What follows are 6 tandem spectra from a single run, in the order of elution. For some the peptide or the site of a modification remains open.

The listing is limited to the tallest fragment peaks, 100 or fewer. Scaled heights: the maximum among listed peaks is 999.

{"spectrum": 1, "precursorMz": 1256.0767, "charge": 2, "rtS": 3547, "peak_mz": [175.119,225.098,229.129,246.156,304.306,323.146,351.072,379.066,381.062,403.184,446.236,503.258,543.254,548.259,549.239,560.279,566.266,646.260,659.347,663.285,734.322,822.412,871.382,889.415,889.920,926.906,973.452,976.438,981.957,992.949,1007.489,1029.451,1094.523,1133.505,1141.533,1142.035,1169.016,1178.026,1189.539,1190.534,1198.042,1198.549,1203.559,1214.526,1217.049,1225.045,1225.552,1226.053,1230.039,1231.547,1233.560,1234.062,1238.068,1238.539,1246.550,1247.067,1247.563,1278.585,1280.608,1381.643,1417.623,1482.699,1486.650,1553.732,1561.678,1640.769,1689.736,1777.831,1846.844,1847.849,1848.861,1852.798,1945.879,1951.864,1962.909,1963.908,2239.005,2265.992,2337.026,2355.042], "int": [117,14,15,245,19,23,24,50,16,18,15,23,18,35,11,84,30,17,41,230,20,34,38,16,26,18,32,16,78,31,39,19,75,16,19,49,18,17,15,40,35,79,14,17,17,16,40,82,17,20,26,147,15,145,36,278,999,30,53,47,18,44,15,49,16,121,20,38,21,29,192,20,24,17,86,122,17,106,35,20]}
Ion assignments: 175.12 y1 +R | 246.16 y2 +A | 446.24 y4 +AE | 503.26 y5 +G | 560.28 y6 +G | 659.35 y7 +V | 822.41 y8 +Y | 1007.49 y10 +GQ | 1094.52 y11 +S | 1280.61 y12 +W | 1381.64 y13 +T | 1482.70 y14 +T | 1553.73 y15 +A | 1640.77 y16 +S | 1777.83 y17 +H | 889.42 y17²⁺ | 1848.86 y18 +A | 1962.91 y19 +N | 981.96 y19²⁺ | 1141.53 y21²⁺ +YR | 549.24 b4 | 663.29 b5 +N | 734.32 b6 +A | 871.38 b7 +H | 1029.45 b9 +SA | 1231.55 b11 +TT | 1417.62 b12 +W | 1561.68 b14 +SG | 1689.74 b15 +Q | 1852.80 b16 +Y | 926.91 b16²⁺ | 1951.86 b17 +V | 976.44 b17²⁺ | 2265.99 b21 | 1133.51 b21²⁺ | 2337.03 b22 +A | 1169.02 b22²⁺ | 229.13 y2-NH3 | 543.25 y6-NH3 | 1945.88 y19-NH3 | 973.45 y19-NH3²⁺ | 646.26 b5-NH3 | 1214.53 b11-NH3 | 1486.65 b13-H2O | 1247.07 parent-H2O²⁺ | 1247.56 parent-NH3²⁺ | 225.10 internal-HS | 323.15 internal-NAH | 548.26 internal-NYRN | 889.92 y17²⁺+i | 1142.04 y21²⁺+i | 1963.91 y19+i
Peptide candidates:
- N(deam)NYRNAHSATTWSGQYVGGAEAR - 65%
- NN(deam)YRNAHSATTWSGQYVGGAEAR - 25%
- NNYRN(deam)AHSATTWSGQYVGGAEAR - 10%

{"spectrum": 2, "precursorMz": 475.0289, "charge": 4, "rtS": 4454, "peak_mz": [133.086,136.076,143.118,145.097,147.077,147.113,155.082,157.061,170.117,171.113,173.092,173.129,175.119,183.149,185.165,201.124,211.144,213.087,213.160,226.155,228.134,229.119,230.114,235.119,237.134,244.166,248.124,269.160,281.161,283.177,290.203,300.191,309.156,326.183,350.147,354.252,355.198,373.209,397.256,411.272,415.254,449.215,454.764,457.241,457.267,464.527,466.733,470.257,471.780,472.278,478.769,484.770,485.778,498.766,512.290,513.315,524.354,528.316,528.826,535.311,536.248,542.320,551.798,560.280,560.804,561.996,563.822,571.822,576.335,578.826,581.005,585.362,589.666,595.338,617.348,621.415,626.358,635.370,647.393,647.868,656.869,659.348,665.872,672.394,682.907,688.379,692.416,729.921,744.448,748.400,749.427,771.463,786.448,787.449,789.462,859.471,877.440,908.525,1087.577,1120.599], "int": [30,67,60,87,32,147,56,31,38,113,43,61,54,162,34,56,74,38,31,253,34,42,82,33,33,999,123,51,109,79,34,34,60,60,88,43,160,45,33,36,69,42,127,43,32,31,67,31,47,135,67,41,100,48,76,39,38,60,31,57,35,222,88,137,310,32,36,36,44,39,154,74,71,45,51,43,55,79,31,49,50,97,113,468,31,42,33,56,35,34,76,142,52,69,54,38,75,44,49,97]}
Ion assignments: 147.11 y1 +K | 244.17 y2 +P | 373.21 y3 +E | 472.28 y4 +V | 585.36 y5 +I | 672.39 y6 +S | 771.46 y7 +V | 908.53 y8 +H | 454.76 y8²⁺ | 1120.60 y10 +PD | 560.80 y10²⁺ | 617.35 y11²⁺ +L | 665.87 y12²⁺ +P | 729.92 y13²⁺ +K | 576.34 y15³⁺ +PK(carb) | 595.34 y16³⁺ +G | 171.11 b2 +IG | 563.82 b10²⁺ | 656.87 b12²⁺ +VS | 226.16 y2-H2O | 355.20 y3-H2O | 551.80 y10-H2O²⁺ | 647.39 b6-NH3 | 647.87 b12-H2O²⁺ | 143.12 a2 | 155.08 internal-GP | 173.13 internal-SI-CO | 183.15 internal-PL-CO | 185.17 internal-IV-CO | 201.12 internal-SI | 211.14 internal-PL | 213.09 internal-PD | 213.16 internal-IV | 229.12 internal-VE | 237.13 internal-HV | 269.16 internal-PK(carb) | 300.19 internal-VSI | 326.18 internal-GPK(carb) | 350.15 internal-PDH | 397.26 internal-PK(carb)K | 449.22 internal-PDHV | 536.25 internal-PDHVS | 560.28 internal-PLPDH | 659.35 internal-PLPDHV
Peptide candidates:
- IGPK(carb)KPLPDHVSIVEPK - 75%
- (carb)-IGPKKPLPDHVSIVEPK - 5%
- IGPKK(carb)PLPDHVSIVEPK - 5%

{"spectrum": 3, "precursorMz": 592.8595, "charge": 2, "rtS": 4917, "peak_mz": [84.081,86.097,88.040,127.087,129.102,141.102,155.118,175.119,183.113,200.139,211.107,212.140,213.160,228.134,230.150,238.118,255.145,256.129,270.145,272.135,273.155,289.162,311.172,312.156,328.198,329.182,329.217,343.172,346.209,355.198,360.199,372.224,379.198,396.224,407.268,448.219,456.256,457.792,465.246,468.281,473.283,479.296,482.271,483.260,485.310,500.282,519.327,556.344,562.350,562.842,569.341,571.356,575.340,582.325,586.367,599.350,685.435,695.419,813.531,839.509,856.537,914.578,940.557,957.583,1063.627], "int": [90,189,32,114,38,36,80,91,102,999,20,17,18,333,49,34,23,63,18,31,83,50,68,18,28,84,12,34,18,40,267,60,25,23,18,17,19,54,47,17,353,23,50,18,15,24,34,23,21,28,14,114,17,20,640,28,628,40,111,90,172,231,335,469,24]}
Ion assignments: 175.12 y1 +R | 289.16 y2 +N | 360.20 y3 +A | 473.28 y4 +I | 586.37 y5 +L | 685.44 y6 +V | 856.54 y7 +K(carb) | 957.58 y8 +T | 479.30 y8²⁺ | 228.13 b2 +NI | 329.18 b3 +T | 500.28 b4 +K(carb) | 599.35 b5 +V | 272.14 y2-NH3 | 343.17 y3-NH3 | 456.26 y4-NH3 | 569.34 y5-NH3 | 839.51 y7-NH3 | 940.56 y8-NH3 | 211.11 b2-NH3 | 311.17 b3-H2O | 312.16 b3-NH3 | 482.27 b4-H2O | 483.26 b4-NH3 | 582.33 b5-NH3 | 200.14 a2 | 571.36 a5 | 213.16 internal-VL | 255.15 internal-TK(carb)-H2O | 273.16 internal-TK(carb) | 372.22 internal-TK(carb)V | 485.31 internal-ITK(carb)V | 86.10 imm(L/I)
Peptide candidates:
- NITK(carb)VLIANR - 90%

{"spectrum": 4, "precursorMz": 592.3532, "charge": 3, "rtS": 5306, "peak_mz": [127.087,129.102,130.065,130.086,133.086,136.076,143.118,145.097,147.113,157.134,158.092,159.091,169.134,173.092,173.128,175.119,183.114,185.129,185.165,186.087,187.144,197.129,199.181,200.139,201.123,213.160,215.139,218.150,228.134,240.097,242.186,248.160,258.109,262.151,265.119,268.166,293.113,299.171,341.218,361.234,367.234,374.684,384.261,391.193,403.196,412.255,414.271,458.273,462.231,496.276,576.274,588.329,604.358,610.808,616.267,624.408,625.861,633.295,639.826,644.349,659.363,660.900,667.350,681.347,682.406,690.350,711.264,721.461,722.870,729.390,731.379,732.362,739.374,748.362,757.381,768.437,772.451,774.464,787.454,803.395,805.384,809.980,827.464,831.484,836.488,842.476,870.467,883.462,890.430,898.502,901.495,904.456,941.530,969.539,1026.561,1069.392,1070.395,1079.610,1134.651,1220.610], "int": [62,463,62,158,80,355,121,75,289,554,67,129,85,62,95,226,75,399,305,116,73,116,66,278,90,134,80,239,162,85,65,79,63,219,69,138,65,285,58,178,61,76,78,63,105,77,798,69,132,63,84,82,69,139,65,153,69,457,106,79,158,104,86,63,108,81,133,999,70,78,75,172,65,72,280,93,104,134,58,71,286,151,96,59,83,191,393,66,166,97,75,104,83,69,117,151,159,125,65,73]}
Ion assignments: 147.11 y1 +K | 218.15 y2 +A | 414.27 y4 +PV | 624.41 y6 +PI | 721.46 y7 +P | 361.23 y7²⁺ | 836.49 y8 +D | 1079.61 y10 +DK | 625.86 y11²⁺ +K(carb) | 682.41 y12²⁺ +L | 831.48 y15²⁺ +ANI | 185.13 b2 +IA | 299.17 b3 +N | 412.26 b4 +I | 129.10 y1-H2O | 130.09 y1-NH3 | 200.14 y2-H2O | 201.12 y2-NH3 | 787.45 y14-NH3²⁺ | 157.13 a2 | 384.26 a4 | 268.17 internal-PVA | 341.22 internal-NIL
Peptide candidates:
- IANILK(carb)DKDPPIPVAK - 80%
- IANILKDK(carb)DPPIPVAK - 5%

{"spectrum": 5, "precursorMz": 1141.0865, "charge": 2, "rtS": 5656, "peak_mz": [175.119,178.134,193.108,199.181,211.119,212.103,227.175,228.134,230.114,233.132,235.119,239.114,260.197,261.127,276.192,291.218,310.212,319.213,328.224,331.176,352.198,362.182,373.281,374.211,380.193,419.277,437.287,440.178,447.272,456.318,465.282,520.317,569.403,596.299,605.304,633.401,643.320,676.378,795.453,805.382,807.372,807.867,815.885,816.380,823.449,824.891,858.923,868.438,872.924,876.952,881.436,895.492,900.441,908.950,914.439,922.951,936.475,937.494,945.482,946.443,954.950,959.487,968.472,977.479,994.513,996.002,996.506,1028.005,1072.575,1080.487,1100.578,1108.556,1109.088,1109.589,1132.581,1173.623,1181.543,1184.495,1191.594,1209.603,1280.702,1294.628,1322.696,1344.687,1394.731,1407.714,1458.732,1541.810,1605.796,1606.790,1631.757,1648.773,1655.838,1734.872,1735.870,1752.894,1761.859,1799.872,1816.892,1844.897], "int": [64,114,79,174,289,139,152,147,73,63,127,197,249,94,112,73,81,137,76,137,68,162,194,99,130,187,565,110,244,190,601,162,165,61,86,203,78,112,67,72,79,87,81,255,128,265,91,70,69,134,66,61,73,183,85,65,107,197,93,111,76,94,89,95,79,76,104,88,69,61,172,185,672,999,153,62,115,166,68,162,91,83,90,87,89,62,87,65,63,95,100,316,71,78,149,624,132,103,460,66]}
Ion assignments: 260.20 y2 +IK | 373.28 y3 +L | 520.32 y4 +M(ox) | 633.40 y5 +I | 959.49 y8 +D(-h2o)ND | 1072.58 y9 +L | 1173.62 y10 +T | 1344.69 y12 +GN | 1458.73 y13 +N | 1605.80 y14 +F | 1816.89 y16 +PN | 908.95 y16²⁺ | 977.48 y17²⁺ +H | 1028.01 y18²⁺ +T | 227.18 b2 +II | 328.22 b3 +T | 465.28 b4 +H | 676.38 b6 +PN | 823.45 b7 +F | 937.49 b8 +N | 994.51 b9 +G | 1108.56 b10 +N | 1209.60 b11 +T | 605.30 b11²⁺ | 1322.70 b12 +L | 1648.77 b15 +D(-h2o)ND | 824.89 b15²⁺ | 1761.86 b16 +I | 881.44 b16²⁺ | 954.95 b17²⁺ +M(ox) | 456.32 y4-CH4SO | 569.40 y5-CH4SO | 895.49 y8-CH4SO | 1394.73 y13-CH4SO | 1655.84 y15-CH4SO | 1752.89 y16-CH4SO | 1799.87 y16-NH3 | 876.95 y16-CH4SO²⁺ | 900.44 y16-NH3²⁺ | 945.48 y17-CH4SO²⁺ | 968.47 y17-H2O²⁺ | 996.00 y18-CH4SO²⁺ | 310.21 b3-H2O | 447.27 b4-H2O | 1191.59 b11-H2O | 596.30 b11-H2O²⁺ | 1631.76 b15-NH3 | 815.89 b15-H2O²⁺ | 816.38 b15-NH3²⁺ | 872.92 b16-NH3²⁺ | 1844.90 b17-CH4SO | 946.44 b17-NH3²⁺ | 199.18 a2 | 437.29 a4 | 795.45 a7 | 1109.09 parent-CH4SO²⁺ | 1132.58 parent-NH3²⁺ | 211.12 internal-TH-CO | 212.10 internal-PN | 233.13 internal-IM(ox)-CO | 235.12 internal-HP | 239.11 internal-TH | 261.13 internal-IM(ox) | 352.20 internal-ITH | 374.21 internal-IM(ox)L | 440.18 internal-LD(-h2o)ND | 996.51 y18-CH4SO²⁺+i | 1109.59 parent-CH4SO²⁺+i | 1606.79 y14+i
Peptide candidates:
- IITHPNFNGNTLD(-h2o)NDIM(ox)LIK - 45%
- IITHPNFNGNTLDND(-h2o)IM(ox)LIK - 45%

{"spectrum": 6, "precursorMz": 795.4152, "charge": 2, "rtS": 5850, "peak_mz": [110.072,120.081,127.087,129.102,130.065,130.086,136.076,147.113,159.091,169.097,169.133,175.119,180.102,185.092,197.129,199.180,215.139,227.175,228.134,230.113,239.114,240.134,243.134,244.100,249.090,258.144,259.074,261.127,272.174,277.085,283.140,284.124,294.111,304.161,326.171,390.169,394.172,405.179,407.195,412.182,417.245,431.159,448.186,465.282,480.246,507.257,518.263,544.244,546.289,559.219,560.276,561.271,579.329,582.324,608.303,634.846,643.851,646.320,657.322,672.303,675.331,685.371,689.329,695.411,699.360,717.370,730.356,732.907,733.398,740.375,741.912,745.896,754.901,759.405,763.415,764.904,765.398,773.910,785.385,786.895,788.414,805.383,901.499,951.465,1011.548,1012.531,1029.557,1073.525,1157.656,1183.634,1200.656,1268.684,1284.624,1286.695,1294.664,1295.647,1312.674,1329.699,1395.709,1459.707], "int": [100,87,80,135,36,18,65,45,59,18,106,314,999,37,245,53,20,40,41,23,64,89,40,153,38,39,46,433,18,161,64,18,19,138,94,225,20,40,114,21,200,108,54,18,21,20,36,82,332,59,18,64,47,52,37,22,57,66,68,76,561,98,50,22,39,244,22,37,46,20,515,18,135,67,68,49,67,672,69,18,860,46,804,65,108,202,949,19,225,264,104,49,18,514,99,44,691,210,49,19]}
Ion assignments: 175.12 y1 +R | 304.16 y2 +E | 417.25 y3 +L | 546.29 y4 +E | 675.33 y5 +E | 788.41 y6 +L | 901.50 y7 +L | 1029.56 y8 +Q | 1200.66 y9 +K(carb) | 1329.70 y10 +E | 261.13 b2 +IM(ox) | 390.17 b3 +E | 561.27 b4 +K(carb) | 689.33 b5 +Q | 657.32 y5-H2O | 1011.55 y8-H2O | 1012.53 y8-NH3 | 1183.63 y9-NH3 | 1312.67 y10-NH3 | 1459.71 y11-NH3 | 730.36 y11-NH3²⁺ | 197.13 b2-CH4SO | 326.17 b3-CH4SO | 544.24 b4-NH3 | 672.30 b5-NH3 | 785.39 b6-NH3 | 763.42 parent-CH4SO²⁺ | 786.90 parent-NH3²⁺ | 199.18 internal-LL-CO | 215.14 internal-LE-CO | 227.18 internal-LL | 243.13 internal-LE | 249.09 internal-M(ox)E-CO | 259.07 internal-M(ox)E-H2O | 277.09 internal-M(ox)E | 448.19 internal-M(ox)EK(carb)
Peptide candidates:
- IM(ox)EK(carb)QLLEELER - 90%

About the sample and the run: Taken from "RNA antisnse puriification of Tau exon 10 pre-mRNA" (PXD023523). Taxon: Homo sapiens. Conditions of this sample: strain: SH-SY5Y; material: cells; genotype: stably expressing Tau minigene; treatment: GAPDH mRNA probe pull-down (control); extract: RNA antisense purification after UV crosslinking. The protein sample was treated with trypsin for digestion. Precursors were fragmented using HCD; instrument: Q Exactive HF.